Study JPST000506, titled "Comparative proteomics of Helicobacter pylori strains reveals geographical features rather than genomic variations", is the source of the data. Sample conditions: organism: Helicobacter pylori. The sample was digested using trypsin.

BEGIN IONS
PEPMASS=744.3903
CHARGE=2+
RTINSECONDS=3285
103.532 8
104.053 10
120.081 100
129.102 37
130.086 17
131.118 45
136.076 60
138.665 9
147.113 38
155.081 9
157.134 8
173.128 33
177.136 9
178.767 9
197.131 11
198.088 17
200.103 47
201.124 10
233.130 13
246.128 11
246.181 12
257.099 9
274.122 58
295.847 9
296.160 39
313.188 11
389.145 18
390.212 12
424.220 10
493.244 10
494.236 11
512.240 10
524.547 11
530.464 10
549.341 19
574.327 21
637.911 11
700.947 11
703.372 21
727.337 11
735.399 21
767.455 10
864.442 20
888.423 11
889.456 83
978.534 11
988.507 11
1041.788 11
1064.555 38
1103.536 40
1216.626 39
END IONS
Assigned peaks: 147.113 [y1 +K]; 246.181 [y2 +V]; 549.341 [y5 +GFV]; 735.399 [y7 +AD]; 864.442 [y8 +E]; 1064.555 [y10 +SL]; 296.160 [b3 +(pyro)-QLA]; 424.220 [b4 +Q]; 129.102 [y1-H2O]; 130.086 [y1-NH3]; 493.244 [b5-H2O]; 197.131 [a2]; 313.188 [internal LAQ]; 120.081 [immonium F]
Plausible peptides:
  (pyro)-QLAQSLEADGFVVK (99%)
Elemental formula: C67H106N16O22
Calculated mass: 1486.7668 Da
Error: -0.5 ppm
Explained intensity: 34%
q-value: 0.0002
Protein match: Chemotaxis protein CheV2 (cheV2, O25337)
Residues: 285-298
Taxon: Helicobacter pylori
Observed mass: 1486.766 Da
Residues the ladder does not order: Q1-A3, S5-L6, A8-D9, G10-V12